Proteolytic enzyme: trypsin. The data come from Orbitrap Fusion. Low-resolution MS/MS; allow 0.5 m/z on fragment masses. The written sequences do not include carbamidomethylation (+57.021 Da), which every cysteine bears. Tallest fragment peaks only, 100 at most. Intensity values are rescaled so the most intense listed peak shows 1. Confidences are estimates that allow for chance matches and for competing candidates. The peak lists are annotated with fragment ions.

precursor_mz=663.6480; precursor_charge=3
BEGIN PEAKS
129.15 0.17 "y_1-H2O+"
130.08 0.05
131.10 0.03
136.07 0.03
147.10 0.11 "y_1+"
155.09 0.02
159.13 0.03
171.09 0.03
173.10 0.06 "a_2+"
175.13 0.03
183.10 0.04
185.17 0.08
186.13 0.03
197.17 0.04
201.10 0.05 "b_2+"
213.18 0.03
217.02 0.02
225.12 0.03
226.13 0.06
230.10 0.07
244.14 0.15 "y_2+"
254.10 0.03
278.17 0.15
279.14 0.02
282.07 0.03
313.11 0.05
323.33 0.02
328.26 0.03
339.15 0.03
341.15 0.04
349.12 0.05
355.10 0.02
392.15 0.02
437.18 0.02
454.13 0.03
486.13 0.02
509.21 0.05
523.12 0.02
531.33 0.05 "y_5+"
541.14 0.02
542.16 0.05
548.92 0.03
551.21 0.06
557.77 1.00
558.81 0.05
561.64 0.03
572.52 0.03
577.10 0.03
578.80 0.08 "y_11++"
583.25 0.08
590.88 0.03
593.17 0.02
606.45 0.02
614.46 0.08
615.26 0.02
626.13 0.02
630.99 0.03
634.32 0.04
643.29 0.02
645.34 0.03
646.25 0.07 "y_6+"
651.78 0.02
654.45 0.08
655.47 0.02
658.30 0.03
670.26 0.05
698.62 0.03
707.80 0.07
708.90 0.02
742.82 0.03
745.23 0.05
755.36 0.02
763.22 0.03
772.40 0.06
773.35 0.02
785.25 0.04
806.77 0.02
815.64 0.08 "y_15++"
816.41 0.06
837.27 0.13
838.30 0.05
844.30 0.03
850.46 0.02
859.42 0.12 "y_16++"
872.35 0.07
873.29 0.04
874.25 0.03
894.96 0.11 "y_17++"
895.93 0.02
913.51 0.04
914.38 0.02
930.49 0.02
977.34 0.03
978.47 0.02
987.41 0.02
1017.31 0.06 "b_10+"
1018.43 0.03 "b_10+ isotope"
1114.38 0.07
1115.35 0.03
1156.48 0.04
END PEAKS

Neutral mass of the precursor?
1987.922 Da; that is (m/z − 1.00728) times 3.

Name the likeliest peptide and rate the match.
EAASSEEEPSKVVDSAEPK
Reliability: high